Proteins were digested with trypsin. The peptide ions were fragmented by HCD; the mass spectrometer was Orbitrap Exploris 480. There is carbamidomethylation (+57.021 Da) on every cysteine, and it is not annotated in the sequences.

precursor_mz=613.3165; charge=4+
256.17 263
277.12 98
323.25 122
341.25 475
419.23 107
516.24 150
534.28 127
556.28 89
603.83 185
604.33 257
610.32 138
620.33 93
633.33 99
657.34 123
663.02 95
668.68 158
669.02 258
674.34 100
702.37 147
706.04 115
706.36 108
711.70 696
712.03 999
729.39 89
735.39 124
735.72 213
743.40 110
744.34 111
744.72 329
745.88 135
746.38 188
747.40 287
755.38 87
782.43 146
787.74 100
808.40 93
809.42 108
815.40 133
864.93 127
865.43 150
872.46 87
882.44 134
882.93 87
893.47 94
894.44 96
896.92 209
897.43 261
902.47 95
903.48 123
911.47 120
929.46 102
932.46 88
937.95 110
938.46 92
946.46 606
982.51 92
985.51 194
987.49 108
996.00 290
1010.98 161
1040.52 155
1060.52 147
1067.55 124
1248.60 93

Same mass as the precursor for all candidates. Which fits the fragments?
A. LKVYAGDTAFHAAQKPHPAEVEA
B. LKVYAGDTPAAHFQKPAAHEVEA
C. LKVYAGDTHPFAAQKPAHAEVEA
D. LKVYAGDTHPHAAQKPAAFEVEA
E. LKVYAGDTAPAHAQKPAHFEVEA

D, i.e. LKVYAGDTHPHAAQKPAAFEVEA. Matched ions (b and y): 7 for A, 7 for B, 8 for C, 11 for D and 7 for E.

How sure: 99%
Fragment ions: 323.25 is b3-H2O, 341.25 is b3, 516.24 is internal-PAAFE, 610.32 is b11(2+), 668.68 is b19(3+), 669.02 is b19(3+) isotope, 711.70 is b20(3+), 712.03 is b20(3+) isotope, 729.39 is b7-H2O, 744.72 is b21(3+), 747.40 is b7, 787.74 is b22(3+), 809.42 is b15(2+), 815.40 is y8-H2O, 893.47 is b17(2+), 929.46 is y18-H2O(2+), 938.46 is y18(2+), 985.51 is b9